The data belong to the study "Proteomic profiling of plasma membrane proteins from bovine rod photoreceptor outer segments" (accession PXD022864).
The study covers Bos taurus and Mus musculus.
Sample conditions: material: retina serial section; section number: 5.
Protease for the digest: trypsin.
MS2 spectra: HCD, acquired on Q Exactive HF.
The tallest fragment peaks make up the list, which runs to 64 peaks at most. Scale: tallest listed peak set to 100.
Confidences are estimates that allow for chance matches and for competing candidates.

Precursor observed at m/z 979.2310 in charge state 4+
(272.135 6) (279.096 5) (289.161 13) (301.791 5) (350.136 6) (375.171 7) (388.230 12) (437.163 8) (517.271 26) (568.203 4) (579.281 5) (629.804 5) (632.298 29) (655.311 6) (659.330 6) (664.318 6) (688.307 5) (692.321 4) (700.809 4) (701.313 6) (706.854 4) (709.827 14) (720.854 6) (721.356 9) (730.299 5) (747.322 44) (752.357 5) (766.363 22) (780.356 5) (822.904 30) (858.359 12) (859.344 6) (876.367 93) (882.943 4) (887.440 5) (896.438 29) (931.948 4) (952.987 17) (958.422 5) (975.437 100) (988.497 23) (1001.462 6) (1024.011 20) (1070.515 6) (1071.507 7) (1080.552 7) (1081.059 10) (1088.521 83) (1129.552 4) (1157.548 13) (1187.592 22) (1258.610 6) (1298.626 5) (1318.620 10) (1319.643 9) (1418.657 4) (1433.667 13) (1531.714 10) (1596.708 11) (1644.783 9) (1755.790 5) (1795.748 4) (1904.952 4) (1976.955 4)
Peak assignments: 289.161 y2, 388.230 y3, 517.271 y4, 632.298 y5, 747.322 y6, 876.367 y7, 975.437 y8, 1088.521 y9, 1187.592 y10, 1318.620 y11, 1433.667 y12, 1596.708 y13, 1001.462 b7, 1157.548 b9, 579.281 b9^2, 1258.610 b10, 629.804 b10^2, 709.827 b11^2, 1531.714 b12, 766.363 b12^2, 1644.783 b13, 822.904 b13^2, 896.438 b14^2, 1904.952 b15, 952.987 b15^2, 988.497 b16^2, 659.330 b16^3, 1024.011 b17^2, 1080.552 b18^2, 1298.626 b22^2, 272.135 y2-NH3, 730.299 y6-NH3, 858.359 y7-H2O, 859.344 y7-NH3, 958.422 y8-NH3, 1070.515 y9-H2O, 1071.507 y9-NH3, 1319.643 y23-H2O^2, 700.809 b11-H2O^2, 701.313 b11-NH3^2, 887.440 b14-H2O^2, 1129.552 a9, 279.096 int(YD), 350.136 int(AYD), 375.171 int(TC(cam)I), 437.163 int(SAYD), 1081.059 b18^2 13C
Best match: KWIHC(cam)FEGVTC(cam)IIFIAALSAYDMVLVEDDEVNR (very high, 99%)
Calculated mass: 3912.8889 Da; Mass error: +1.5 ppm; Bonds covered: 23 of 32; Stretches of unproven order: K1-E7, G8-V9, S19-A20, N32-R33